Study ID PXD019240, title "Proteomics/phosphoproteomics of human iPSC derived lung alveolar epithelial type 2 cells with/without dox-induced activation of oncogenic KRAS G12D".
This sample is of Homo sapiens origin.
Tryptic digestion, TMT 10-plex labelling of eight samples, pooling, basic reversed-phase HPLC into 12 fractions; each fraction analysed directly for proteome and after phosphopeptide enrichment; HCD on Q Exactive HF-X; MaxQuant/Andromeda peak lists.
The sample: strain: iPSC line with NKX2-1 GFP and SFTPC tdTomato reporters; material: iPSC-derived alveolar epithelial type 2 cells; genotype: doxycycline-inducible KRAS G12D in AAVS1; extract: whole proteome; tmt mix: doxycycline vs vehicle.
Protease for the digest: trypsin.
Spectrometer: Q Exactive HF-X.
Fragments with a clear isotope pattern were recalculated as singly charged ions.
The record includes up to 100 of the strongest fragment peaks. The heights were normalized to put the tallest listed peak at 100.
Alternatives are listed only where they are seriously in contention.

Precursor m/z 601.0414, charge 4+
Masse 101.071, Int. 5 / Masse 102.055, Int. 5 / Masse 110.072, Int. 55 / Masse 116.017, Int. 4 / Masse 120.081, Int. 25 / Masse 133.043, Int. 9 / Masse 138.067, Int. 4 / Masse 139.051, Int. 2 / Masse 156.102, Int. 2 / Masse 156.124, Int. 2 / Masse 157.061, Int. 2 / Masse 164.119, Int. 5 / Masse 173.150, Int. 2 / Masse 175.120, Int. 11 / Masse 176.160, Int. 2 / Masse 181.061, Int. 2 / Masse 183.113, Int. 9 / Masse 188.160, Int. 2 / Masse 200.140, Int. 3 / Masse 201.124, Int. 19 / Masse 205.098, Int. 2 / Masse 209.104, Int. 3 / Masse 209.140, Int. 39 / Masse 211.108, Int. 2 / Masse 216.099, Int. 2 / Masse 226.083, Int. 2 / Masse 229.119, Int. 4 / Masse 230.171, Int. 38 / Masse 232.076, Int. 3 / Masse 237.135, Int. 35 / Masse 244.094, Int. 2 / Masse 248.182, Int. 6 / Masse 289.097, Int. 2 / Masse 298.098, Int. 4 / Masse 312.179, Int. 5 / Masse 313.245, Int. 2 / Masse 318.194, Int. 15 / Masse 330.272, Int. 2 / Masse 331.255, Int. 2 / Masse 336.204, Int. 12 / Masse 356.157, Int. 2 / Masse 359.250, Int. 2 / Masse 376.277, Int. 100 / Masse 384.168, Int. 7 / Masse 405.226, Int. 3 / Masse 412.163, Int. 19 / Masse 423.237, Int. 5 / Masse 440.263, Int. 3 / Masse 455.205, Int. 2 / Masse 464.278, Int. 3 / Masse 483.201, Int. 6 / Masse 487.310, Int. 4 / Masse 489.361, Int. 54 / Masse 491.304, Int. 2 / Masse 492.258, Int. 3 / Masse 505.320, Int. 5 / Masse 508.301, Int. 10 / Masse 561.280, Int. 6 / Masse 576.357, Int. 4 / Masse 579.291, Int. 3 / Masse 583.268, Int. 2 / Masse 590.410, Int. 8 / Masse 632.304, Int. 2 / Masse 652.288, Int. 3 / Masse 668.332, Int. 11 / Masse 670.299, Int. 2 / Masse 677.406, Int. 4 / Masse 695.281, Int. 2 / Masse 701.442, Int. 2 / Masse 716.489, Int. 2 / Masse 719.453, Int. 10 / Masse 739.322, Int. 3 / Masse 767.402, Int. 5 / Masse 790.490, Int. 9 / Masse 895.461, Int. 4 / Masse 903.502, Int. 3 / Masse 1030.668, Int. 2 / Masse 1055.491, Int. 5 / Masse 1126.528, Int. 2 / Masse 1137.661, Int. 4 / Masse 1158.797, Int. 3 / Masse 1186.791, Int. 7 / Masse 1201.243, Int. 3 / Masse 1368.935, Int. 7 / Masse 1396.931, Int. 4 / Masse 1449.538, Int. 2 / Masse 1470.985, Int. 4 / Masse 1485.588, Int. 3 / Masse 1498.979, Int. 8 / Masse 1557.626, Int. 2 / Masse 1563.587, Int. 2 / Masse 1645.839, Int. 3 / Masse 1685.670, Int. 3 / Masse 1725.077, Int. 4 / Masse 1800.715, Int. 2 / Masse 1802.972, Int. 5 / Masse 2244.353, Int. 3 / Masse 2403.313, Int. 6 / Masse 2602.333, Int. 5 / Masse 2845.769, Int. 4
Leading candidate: HVVSC[Carbamidomethyl]SSQDSTHC[Carbamidomethyl]AENLLK[TMT6plex]
Estimated probability: 0.99
Calculated mass: 2400.1365 Da | Backbone bonds with an ion: 10 of 18 | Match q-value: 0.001 | Protein match: DNA repair protein XRCC1 (XRCC1, P18887) | Taxon: Homo sapiens | Measured neutral mass: 2400.136 Da | Stretches of unproven order: H1-V2, S7-T11, H12-C13, A14-E15, N16-L17
Peak assignments:
immonium Q	101.071
immonium E	102.055
immonium H	110.072
immonium C(cam)	133.043
a2	209.140
int. SQ	216.099
tag ion	230.171
int. C[Carbamidomethyl]A	232.076
b2	237.135
int. QD	244.094
int. HC[Carbamidomethyl]	298.098
b3-H2O	318.194
b3	336.204
y1-NH3	359.250
y1	376.277
y8 3+	405.226
b4	423.237
y2	489.361
b5	583.268
b6-H2O	652.288
b6	670.299
y4	716.489
b7-H2O	739.322
b13	1485.588
b15	1685.670